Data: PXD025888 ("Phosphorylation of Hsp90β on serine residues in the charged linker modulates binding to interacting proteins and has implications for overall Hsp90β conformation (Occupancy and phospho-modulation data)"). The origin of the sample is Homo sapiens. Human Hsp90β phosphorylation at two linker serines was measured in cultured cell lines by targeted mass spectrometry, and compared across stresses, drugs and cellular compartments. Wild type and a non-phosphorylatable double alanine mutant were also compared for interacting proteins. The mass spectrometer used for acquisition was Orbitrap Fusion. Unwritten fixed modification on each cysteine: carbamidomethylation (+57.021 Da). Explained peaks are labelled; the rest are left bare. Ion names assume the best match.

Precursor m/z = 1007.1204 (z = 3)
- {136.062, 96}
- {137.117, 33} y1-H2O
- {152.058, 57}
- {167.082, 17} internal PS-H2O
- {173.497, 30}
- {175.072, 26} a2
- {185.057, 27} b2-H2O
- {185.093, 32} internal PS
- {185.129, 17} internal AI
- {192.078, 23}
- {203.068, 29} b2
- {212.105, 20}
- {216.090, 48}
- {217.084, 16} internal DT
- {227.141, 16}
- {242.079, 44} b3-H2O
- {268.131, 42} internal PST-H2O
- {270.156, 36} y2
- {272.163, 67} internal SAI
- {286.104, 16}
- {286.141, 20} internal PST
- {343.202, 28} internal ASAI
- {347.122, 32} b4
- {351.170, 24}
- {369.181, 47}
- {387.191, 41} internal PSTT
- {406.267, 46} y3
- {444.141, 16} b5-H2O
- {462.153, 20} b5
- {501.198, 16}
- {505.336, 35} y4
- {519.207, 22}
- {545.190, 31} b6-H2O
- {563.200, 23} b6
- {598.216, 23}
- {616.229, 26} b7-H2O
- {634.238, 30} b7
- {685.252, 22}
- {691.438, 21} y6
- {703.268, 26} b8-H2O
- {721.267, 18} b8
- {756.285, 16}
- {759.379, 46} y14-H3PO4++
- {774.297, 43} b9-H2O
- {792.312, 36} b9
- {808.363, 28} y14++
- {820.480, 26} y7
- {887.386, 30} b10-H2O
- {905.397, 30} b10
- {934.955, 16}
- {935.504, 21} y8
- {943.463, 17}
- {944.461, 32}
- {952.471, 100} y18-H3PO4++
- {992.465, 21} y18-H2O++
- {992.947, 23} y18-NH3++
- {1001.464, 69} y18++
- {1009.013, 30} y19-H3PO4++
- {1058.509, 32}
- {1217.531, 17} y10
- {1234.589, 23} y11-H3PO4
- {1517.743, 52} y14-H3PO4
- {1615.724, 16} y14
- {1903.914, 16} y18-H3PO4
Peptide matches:
1. DSGSDTASAIIPSTTPSVDS(ph)DDESVVK(+8)DK(+8), probability 95%
2. DSGSDTASAIIPSTTPS(ph)VDSDDESVVK(+8)DK(+8), probability 5%
Modifications: phosphorylation on S20, a heavy SILAC label on K27 and a heavy SILAC label on K29
Formula: C107[13C]12H196N27[15N]4O57P
Calculated monoisotopic mass: 3018.3413 Da
Precursor mass error: -0.6 ppm
Bond coverage: 17 of 28
Organism: Homo sapiens
Observed mass: 3018.339 Da
Order not fixed by the main ion series: D1-S2, G3-S4, P12-T15, P16-D19, S20-D21, S24-V25, D28-K29